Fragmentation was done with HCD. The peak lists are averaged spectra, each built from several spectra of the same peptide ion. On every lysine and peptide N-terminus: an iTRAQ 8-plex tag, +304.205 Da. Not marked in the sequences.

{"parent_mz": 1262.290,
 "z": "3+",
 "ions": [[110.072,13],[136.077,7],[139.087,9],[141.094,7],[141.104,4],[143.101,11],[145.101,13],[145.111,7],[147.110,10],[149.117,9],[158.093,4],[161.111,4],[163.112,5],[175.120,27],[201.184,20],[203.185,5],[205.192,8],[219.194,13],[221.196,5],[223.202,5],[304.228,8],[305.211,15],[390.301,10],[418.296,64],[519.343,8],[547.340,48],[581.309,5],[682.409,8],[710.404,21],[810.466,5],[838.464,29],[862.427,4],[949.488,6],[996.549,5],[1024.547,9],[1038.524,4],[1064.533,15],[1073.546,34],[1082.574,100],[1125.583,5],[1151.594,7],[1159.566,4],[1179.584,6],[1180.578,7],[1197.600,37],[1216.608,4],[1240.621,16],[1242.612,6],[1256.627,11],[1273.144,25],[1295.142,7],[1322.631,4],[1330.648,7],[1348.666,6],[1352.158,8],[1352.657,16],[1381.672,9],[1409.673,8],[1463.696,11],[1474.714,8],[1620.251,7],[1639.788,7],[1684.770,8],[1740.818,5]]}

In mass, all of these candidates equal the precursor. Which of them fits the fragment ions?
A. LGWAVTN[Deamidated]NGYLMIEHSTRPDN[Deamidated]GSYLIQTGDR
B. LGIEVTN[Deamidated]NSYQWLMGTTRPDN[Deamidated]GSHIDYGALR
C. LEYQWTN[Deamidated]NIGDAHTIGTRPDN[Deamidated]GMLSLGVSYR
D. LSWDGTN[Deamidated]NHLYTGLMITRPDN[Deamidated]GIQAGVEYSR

C (LEYQWTN[Deamidated]NIGDAHTIGTRPDN[Deamidated]GMLSLGVSYR). Matched b and y ion counts: 3 for A, 2 for B, 19 for C and 3 for D.

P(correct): 98%
Identified fragments:
110.072: imm H
136.077: imm Y
158.093: y1-NH3
175.120: y1
305.211: cleaved tag
390.301: a1
418.296: b1
519.343: a2
547.340: b2
581.309: y5
682.409: a3
710.404: b3
810.466: a4
838.464: b4
862.427: y16^2
996.549: a5
1024.547: b5
1073.546: y20^2
1082.574: y10
1125.583: b6
1159.566: y22^2
1179.584: y11-H2O
1180.578: y11-NH3
1197.600: y11
1240.621: b7
1256.627: p-NH3^3
1273.144: y24^2
1330.648: y25^2
1352.158: b21^2
1352.657: b21^2 M+1
1409.673: y13
1639.788: b11